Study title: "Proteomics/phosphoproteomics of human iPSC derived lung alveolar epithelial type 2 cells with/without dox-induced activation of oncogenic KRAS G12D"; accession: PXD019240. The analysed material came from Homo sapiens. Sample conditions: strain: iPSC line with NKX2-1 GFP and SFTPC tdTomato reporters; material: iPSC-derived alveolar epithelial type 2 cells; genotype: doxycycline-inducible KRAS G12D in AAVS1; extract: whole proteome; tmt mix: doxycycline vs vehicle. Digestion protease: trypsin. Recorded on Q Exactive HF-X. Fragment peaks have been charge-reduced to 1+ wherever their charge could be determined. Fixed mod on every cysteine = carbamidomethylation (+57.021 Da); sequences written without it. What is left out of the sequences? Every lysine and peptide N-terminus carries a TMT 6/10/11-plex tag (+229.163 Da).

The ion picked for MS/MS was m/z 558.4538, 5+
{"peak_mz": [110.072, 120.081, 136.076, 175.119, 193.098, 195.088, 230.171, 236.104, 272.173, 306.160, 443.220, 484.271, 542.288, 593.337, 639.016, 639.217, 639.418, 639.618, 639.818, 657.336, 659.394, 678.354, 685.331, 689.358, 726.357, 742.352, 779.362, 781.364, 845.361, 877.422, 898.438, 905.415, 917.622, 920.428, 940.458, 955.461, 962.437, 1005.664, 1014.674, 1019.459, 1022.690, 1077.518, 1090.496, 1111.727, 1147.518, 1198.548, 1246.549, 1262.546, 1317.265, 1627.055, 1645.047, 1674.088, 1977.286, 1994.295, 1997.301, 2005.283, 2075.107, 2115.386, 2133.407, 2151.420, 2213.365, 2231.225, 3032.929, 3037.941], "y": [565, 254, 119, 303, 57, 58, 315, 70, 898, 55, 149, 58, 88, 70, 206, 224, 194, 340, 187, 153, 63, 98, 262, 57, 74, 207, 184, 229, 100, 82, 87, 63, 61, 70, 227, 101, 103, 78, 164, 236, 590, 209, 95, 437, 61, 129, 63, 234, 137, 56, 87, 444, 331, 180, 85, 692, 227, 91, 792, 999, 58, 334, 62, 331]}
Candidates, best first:
1. GM(+15.99)GGHGYGGAGDASSGFHGGHFVHMR (confidence 99%)
PTMs: oxidation on M2 | Monoisotopic mass: 2787.2346 Da | Mass error: -0.7 ppm | Intensity explained: 32% | Backbone bonds with an ion: 15 of 25 | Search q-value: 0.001 | Protein: Heterogeneous nuclear ribonucleoprotein H3 (HNRNPH3, P31942) | Protein positions: 175-200 | Protein's organism: Homo sapiens | Observed mass: 2787.233 Da
Assignments: 175.119: y1 | 306.160: y2 | 443.220: y3 | 542.288: y4 | 689.358: y5 | 940.458: y8 | 1077.518: y9 | 685.331: b5 | 742.352: b6 | 905.415: b7 | 962.437: b8 | 1019.459: b9 | 1090.496: b10 | 1147.518: b11 | 1262.546: b12 | 484.271: b4-CH4SO | 678.354: b6-CH4SO | 898.438: b8-CH4SO | 955.461: b9-CH4SO | 1198.548: b12-CH4SO | 657.336: a5 | 877.422: a7 | 110.072: immonium H | 120.081: immonium F | 136.076: immonium Y | 230.171: cleaved tag